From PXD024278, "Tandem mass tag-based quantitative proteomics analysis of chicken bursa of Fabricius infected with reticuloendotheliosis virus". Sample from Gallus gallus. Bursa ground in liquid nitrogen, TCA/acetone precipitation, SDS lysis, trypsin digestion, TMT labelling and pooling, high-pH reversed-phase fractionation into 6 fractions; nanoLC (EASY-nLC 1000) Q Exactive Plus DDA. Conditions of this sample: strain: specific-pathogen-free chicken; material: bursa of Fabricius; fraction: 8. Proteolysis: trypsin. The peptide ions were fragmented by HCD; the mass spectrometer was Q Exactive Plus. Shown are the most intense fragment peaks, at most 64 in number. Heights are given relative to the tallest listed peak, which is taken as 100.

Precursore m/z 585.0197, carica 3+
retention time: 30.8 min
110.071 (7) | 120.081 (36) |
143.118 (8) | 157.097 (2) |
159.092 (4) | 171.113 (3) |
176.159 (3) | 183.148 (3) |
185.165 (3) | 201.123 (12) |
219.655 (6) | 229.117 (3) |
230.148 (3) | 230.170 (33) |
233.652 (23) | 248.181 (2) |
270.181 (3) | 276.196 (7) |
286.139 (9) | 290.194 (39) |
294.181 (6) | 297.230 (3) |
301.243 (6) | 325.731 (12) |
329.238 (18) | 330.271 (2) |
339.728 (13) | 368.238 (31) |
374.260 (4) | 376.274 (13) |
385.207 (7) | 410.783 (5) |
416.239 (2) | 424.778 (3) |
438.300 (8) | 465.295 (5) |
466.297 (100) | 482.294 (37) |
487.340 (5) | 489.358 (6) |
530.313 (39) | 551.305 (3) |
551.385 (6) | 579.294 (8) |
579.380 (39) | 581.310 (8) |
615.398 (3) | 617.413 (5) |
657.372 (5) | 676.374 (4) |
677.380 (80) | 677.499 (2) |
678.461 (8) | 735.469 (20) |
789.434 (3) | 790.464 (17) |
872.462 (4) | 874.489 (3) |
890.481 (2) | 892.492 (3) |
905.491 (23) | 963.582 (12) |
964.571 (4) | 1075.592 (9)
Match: (tmt)-VHLVGIDIFN(-nh3)GK(tmt), probability 0.75
Labelled peaks:
110.071  imm H
120.081  imm F
143.118  int GI-CO
157.097  int VG
171.113  int GI
201.123  int ID-CO
229.117  int ID
230.170  whole tag
233.652  b2++
270.181  int LVG
286.139  int GID
290.194  b3++
301.243  a1
329.238  b1
339.728  b4++
368.238  b5++
376.274  y1
385.207  int VGID
424.778  b6++
438.300  a2
466.297  b2
482.294  b7++
530.313  y3
551.385  a3
579.380  b3
677.380  y4
735.469  b5
790.464  y5
905.491  y6
963.582  b7
1075.592  y8